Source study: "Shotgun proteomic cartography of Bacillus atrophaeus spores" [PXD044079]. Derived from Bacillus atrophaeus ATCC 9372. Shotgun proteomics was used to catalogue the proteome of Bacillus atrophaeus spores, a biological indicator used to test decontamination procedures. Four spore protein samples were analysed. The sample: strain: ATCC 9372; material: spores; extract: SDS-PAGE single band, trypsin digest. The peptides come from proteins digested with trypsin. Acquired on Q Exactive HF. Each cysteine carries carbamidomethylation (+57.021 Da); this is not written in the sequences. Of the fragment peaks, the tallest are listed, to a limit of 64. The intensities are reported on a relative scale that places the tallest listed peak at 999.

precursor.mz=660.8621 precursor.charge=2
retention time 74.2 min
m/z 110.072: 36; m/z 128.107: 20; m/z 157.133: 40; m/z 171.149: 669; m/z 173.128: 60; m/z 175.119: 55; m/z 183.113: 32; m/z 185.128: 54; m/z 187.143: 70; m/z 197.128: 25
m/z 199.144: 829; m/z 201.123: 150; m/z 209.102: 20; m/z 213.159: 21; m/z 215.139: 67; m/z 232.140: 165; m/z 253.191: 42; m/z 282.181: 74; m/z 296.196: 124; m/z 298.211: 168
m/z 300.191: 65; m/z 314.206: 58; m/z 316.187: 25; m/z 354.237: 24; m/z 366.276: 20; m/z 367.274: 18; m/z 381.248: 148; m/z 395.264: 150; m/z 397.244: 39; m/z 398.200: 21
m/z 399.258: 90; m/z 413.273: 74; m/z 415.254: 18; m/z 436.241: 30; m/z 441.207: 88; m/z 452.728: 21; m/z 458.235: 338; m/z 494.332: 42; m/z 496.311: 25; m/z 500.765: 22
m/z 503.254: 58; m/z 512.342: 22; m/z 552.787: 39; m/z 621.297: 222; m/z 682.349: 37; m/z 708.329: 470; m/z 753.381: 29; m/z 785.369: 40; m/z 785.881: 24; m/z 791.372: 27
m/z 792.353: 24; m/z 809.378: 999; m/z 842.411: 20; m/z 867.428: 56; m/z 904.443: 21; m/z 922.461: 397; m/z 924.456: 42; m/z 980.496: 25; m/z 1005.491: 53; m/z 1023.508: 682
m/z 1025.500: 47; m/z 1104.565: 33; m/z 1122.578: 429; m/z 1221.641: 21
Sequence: VVVTLTSYPEGR [0.99]
Chemical formula: C59H97N15O19
Bonds covered: 10 of 11
From protein: Ribonuclease R (rnr, A0ABM5M0Y5)
Location: 180-191
Taxon: Bacillus atrophaeus
Identified fragments:
171.15 a2
173.13 VT-CO internal
175.12 y1
183.11 VT-H2O internal
187.14 TL-CO internal
197.13 TL-H2O internal
199.14 b2
201.12 VT internal
215.14 TL internal
232.14 y2
282.18 VVT-H2O internal
296.20 VTL-H2O internal
298.21 b3
300.19 VVT internal
314.21 VTL internal
316.19 TLT internal
381.25 b4-H2O
399.26 b4
413.27 VVTL internal
415.25 VTLT internal
441.21 y4-NH3
452.73 y8-H2O 2+
458.24 y4
494.33 b5-H2O
503.25 y9-H2O 2+
512.34 b5
552.79 y10-H2O 2+
621.30 y5
708.33 y6
791.37 y7-H2O
792.35 y7-NH3
809.38 y7
904.44 y8-H2O
922.46 y8
1005.49 y9-H2O
1023.51 y9
1104.57 y10-H2O
1122.58 y10
1221.64 y11